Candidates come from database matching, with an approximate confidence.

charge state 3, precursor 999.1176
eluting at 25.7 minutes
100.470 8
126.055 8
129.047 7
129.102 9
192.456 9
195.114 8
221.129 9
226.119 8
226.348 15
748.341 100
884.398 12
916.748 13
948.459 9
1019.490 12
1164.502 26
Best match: FTPPPQPQQC(cam)M(ox)EFDKEATVPC(cam)SATGR
Estimated confidence: weak
Precursor neutral mass: 2994.331 Da
Matched peaks: y7 748.341, y9 948.459, y10 1019.490, y20++ 1164.502, a2 221.129, internal-PP 195.114, internal-PQ 226.119

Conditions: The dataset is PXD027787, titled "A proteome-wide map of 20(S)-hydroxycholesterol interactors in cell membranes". Taxon: Mus musculus. Recorded for this sample: strain: NIH3T3; material: cell lysate; extract: biotinylated 20(S)-hydroxycholesterol probe pulldown. Proteins were proteolysed with trypsin. Fragmentation: HCD.